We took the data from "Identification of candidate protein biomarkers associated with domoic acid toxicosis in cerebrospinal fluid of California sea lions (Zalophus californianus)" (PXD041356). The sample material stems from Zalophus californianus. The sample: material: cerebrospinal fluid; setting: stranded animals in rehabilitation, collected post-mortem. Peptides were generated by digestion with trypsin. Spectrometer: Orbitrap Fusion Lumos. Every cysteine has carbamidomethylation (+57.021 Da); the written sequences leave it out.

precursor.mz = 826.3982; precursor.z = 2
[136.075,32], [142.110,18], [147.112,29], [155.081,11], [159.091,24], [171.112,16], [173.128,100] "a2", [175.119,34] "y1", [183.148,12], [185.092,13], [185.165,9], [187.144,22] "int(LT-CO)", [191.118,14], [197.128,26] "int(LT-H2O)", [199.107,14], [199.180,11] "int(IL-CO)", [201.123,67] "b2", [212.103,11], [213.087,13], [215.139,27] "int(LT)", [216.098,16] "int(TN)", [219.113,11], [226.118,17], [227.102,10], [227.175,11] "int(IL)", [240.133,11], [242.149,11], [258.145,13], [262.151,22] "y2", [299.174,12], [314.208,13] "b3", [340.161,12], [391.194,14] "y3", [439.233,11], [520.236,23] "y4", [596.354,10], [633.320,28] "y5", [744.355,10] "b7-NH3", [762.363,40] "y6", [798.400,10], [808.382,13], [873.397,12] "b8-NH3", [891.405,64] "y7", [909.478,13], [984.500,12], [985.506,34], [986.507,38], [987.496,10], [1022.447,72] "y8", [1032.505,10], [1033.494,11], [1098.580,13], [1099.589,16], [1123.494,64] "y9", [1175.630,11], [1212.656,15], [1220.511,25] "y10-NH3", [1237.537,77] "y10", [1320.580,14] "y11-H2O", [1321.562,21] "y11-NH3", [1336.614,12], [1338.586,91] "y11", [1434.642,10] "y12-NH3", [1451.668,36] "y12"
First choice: SILTNTMEELEESR (0.99)
Mods: none
Chemical formula: C67H114N18O28S
Share of listed intensity explained: 63%
Measured neutral mass: 1650.782 Da
Order not shown by the fragments: S1-I2